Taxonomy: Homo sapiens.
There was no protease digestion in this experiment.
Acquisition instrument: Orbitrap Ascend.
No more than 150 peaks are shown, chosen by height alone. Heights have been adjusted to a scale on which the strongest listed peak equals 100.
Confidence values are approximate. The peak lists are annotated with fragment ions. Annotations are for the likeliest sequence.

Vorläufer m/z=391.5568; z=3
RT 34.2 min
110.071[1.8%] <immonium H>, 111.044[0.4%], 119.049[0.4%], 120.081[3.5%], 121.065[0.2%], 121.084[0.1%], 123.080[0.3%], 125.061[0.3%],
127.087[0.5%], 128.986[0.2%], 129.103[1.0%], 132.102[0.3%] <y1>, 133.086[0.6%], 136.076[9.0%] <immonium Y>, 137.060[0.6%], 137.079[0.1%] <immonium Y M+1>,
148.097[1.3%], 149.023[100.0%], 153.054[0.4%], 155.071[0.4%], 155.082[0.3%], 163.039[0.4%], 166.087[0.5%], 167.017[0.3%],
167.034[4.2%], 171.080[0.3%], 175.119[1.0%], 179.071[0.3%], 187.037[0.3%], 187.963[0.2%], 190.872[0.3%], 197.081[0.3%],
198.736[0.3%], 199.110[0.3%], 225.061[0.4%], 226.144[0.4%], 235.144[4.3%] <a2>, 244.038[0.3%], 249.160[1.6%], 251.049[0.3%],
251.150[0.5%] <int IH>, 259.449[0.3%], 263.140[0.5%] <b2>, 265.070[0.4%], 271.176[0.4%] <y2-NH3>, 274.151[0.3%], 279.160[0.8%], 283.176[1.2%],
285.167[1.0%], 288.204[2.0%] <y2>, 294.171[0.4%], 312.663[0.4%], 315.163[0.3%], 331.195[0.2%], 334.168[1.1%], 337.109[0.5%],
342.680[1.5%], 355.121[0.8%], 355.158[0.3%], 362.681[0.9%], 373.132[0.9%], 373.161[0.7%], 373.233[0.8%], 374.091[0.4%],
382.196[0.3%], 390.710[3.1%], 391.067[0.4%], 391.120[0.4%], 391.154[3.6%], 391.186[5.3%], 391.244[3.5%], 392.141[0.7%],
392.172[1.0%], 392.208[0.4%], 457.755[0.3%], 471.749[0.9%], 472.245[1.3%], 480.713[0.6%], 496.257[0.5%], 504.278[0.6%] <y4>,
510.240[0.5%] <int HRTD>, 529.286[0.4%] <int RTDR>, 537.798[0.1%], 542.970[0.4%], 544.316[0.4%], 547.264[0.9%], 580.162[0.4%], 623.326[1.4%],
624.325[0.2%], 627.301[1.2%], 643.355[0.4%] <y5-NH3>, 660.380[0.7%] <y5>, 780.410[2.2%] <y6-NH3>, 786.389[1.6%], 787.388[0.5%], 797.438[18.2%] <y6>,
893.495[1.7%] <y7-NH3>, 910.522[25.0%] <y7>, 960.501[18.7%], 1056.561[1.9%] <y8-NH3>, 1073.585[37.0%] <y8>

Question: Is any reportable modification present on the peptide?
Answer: None.

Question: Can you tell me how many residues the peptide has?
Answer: 9 amino acid residues.

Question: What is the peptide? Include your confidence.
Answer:
- VYIHRTDRL (confident, 99%)